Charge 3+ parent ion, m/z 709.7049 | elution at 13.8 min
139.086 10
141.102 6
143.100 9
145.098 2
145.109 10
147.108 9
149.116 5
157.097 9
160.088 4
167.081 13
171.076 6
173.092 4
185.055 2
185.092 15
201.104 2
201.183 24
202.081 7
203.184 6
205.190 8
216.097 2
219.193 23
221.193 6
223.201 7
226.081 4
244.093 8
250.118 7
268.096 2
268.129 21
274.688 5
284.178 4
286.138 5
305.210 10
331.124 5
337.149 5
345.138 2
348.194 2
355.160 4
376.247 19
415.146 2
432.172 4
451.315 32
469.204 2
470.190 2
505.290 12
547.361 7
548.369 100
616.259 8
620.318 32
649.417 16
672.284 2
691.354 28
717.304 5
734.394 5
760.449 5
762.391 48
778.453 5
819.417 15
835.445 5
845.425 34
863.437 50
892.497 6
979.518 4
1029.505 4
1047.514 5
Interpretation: (+304.21)-AEDAATPSTSNETPK(+304.21)
Estimated probability: 99%
Modified residues: an iTRAQ 8-plex tag on the N-terminus and an iTRAQ 8-plex tag on K15 | Matched intensity: 73% | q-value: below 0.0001 | Protein: Myristoylated alanine-rich C-kinase substrate (A0A3Q1FGA3) | Residues: 105-119 | Organism: Acanthochromis polyacanthus | Order taken from the database: P7-S8, T9-S10
Peak labels: 451.315 (y1); 548.369 (y2); 274.688 (y2^2); 649.417 (y3); 778.453 (y4); 892.497 (y5); 376.247 (b1); 505.290 (b2); 620.318 (b3); 691.354 (b4); 762.391 (b5); 863.437 (b6); 1047.514 (b8); 760.449 (y4-H2O); 845.425 (b6-H2O); 1029.505 (b8-H2O); 734.394 (a5); 835.445 (a6); 145.098 (int. AT-CO); 157.097 (int. PS-CO); 167.081 (int. PS-H2O); 173.092 (int. AT); 185.092 (int. PS); 202.081 (int. SN); 216.097 (int. NE-CO); 226.081 (int. NE-H2O); 244.093 (int. NE); 268.129 (int. TPS-H2O); 286.138 (int. TPS); 331.124 (int. SNE); 345.138 (int. NET); 432.172 (int. TSNE); 616.259 (int. PSTSNE); 305.210 (whole tag)

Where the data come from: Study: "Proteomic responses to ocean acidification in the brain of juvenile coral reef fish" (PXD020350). In terms of species, the sample is from Acanthochromis polyacanthus. Sample details: material: whole brain; time: juvenile, 5 weeks old; extract: protein, tryptic peptides, SCX fractionated; mixed channels: control and elevated CO2 (short-term, long-term, inter-generational) for sensitive and tolerant parental phenotypes. The peptides come from proteins digested with trypsin. The data come from Q Exactive HF.